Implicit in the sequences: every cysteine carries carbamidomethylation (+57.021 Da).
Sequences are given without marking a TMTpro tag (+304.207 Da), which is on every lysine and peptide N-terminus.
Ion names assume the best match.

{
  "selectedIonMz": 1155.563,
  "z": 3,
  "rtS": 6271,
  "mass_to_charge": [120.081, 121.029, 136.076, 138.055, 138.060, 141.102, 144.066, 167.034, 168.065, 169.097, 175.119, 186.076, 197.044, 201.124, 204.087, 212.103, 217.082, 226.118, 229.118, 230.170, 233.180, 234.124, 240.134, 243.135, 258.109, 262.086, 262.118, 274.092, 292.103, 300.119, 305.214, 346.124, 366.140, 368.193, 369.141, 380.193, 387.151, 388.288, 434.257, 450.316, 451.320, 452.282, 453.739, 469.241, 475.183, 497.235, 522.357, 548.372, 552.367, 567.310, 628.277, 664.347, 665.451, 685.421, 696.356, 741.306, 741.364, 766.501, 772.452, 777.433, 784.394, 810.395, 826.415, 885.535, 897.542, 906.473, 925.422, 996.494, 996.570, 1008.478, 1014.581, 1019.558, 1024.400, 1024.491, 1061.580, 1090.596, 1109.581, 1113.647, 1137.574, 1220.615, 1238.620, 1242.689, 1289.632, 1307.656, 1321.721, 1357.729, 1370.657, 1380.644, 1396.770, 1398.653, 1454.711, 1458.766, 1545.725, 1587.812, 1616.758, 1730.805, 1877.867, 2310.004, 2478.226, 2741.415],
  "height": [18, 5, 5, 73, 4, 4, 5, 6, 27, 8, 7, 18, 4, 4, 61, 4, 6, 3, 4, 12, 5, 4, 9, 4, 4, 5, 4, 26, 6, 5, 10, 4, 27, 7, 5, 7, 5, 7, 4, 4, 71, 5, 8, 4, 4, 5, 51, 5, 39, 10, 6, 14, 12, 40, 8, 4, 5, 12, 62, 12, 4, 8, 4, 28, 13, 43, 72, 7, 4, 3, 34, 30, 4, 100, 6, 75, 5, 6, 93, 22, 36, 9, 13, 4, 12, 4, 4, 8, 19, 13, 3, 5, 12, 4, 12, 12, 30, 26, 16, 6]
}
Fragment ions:
y(1) +K	451.32
y(2) +A	522.36
y(3) +Y	685.42
y(4) +S	772.45
y(5) +L	885.54
y(6) +E	1014.58
y(7) +V	1113.65
y(8) +E	1242.69
y(9) +D	1357.73
y(10) +T	1458.77
y(11) +E	1587.81
b(1) +F	452.28
b(2) +D	567.31
b(3) +E	696.36
b(4) +N	810.40
b(5) +D	925.42
b(6) +V	1024.49
b(7) +I	1137.57
b(8) +T	1238.62
b(9) +C	1398.65
b(10) +F	1545.73
b(11) +A	1616.76
b(12) +N	1730.81
b(13) +F	1877.87
y(6)-H2O	996.57
b(8)-H2O	1220.62
b(9)-H2O	1380.64
a(6)	996.49
a(7)	1109.58
a(9)	1370.66
int(LS)	201.12
int(TD)	217.08
int(EV)	229.12
int(NF-CO)	234.12
int(EL)	243.14
int(TC)	262.09
int(NF)	262.12
int(ETD)	346.12
immonium F	120.08
immonium Y	136.08
cleaved tag	305.21
Proposed peptides: {"FDENDVITCFANFETDEVELSYAK": "very high"}
Modified residues: only the fixed ones; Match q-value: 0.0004; Protein match: Heterogeneous nuclear ribonucleoprotein U (Hnrnpu, Q6IMY8); Species: Rattus norvegicus; Neutral mass: 3463.667 Da; Residues the ladder does not order: none

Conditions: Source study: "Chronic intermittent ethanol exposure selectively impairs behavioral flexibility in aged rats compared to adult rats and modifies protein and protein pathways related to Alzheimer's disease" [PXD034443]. Source organism: Rattus norvegicus. Experimental condition: material: hippocampus; time: young adult (8 weeks old at start); tmt mix: ethanol gavage and water gavage rats; fraction: 18. Enzyme: trypsin. Instrument of acquisition: Q Exactive HF.